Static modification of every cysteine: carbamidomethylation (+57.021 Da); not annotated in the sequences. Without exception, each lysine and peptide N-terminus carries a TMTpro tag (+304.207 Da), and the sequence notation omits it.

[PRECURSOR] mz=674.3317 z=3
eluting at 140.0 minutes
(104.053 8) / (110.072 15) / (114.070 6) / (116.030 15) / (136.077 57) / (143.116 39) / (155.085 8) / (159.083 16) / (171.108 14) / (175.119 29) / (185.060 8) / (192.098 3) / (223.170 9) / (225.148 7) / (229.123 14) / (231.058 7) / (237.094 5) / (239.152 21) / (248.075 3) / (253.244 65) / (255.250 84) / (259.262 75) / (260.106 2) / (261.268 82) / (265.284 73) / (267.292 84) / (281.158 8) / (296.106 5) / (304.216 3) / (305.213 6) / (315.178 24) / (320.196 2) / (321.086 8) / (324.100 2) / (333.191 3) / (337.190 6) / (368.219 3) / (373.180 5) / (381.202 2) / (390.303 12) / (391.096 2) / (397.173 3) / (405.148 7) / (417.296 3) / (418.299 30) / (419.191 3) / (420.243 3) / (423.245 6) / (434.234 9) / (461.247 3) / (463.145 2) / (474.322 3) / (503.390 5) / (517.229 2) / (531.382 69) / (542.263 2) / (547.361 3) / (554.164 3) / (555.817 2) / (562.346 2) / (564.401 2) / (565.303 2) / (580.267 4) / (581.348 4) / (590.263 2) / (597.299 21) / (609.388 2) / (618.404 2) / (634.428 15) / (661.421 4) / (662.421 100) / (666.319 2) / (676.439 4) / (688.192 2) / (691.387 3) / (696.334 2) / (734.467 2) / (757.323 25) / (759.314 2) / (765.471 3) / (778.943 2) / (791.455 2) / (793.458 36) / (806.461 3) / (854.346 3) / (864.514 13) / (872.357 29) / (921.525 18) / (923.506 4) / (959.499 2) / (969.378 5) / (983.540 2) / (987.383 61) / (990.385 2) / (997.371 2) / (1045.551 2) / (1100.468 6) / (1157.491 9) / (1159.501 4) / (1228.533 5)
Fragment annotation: 175.12 is y1; 333.19 is y3; 434.23 is y4; 597.30 is y5; 757.32 is y6; 872.36 is y7; 987.38 is y8; 1100.47 is y9; 1157.49 is y10; 1228.53 is y11; 418.30 is b1; 531.38 is b2; 662.42 is b3; 793.46 is b4; 921.53 is b6; 315.18 is y3-H2O; 580.27 is y5-NH3; 854.35 is y7-H2O; 969.38 is y8-H2O; 390.30 is a1; 503.39 is a2; 634.43 is a3; 765.47 is a4; 260.11 is internal-MAG; 296.11 is internal-CY-CO; 324.10 is internal-CY; 104.05 is imm. M; 136.08 is imm. Y; 305.21 is cleaved tag
Best hit: LLMMAGIDDCYTSAR - 99%
Formula: C79[13C]7H142N20[15N]2O27S3 | Explained intensity: 43% | Bond coverage: 13 of 14 | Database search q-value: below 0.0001 | Measured neutral mass: 2019.973 Da | Order taken from the database: S13-A14

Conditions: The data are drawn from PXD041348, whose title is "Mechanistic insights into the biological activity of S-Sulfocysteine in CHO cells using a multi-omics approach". Source organism: Cricetulus griseus. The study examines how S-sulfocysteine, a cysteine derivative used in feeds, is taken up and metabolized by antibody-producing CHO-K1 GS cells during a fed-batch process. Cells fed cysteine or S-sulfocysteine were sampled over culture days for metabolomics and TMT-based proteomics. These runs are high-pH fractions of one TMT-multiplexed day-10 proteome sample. Sample details: run type: fraction series; strain: CHO-K1 GS; material: cells; extract: tryptic peptides, high pH reversed-phase fraction; fraction: fraction 3. The sample was digested using trypsin. MS used: timsTOF Pro.